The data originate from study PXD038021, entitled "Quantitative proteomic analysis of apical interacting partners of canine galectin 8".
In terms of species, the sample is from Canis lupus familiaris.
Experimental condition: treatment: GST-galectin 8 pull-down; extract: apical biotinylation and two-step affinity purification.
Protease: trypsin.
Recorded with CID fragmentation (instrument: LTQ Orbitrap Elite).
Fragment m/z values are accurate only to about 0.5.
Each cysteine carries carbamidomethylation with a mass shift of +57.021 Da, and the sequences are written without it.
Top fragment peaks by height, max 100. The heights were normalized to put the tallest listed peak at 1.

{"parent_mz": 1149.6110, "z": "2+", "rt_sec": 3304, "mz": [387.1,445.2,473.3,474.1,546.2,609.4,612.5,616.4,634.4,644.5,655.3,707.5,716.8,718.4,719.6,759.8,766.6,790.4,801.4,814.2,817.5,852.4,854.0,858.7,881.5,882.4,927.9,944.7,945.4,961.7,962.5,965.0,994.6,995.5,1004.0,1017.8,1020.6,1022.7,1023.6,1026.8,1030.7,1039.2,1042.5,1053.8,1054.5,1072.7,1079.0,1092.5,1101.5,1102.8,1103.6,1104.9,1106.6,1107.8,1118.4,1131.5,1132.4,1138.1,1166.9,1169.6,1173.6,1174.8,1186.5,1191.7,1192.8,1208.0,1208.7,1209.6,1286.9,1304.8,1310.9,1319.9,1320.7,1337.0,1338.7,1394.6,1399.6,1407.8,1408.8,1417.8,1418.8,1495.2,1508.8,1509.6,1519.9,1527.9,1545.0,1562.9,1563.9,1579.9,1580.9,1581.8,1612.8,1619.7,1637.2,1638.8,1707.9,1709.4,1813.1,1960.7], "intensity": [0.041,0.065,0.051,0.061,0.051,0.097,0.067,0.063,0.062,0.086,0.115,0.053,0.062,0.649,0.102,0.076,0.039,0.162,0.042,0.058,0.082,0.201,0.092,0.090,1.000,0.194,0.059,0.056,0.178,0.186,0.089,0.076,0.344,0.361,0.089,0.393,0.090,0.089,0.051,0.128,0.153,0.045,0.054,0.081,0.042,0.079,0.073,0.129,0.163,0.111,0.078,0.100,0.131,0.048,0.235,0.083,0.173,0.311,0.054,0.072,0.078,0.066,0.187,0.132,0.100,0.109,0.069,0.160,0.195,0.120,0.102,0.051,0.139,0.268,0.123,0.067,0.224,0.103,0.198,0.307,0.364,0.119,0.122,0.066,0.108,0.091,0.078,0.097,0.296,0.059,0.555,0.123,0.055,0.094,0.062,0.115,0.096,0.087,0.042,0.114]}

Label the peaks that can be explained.
718.4 (y6), 881.5 (y7), 994.6 (y8), 1208.7 (y10), 1407.8 (y12), 1508.8 (y13), 1579.9 (y14), 1707.9 (y16), 1026.8 (y20(2+)), 790.4 (b9), 1304.8 (b14), 1417.8 (b15), 1580.9 (b16), 1319.9 (y11-17), 1017.8 (y20-18(2+)), 644.5 (b7-18), 1072.7 (b12-18), 1173.6 (b13-18), 1563.9 (b16-17), 634.4 (a7), 1191.7 (b13 or y10-17), 1562.9 (b16-18 or y14-17), 882.4 (y7 M+1), 1174.8 (b13-18 M+1), 1581.8 (b16 M+1)

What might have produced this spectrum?
FVSGSLAGATAQTIIYPM[Oxidation]EVVK
ID confidence: 99%
Close rivals: none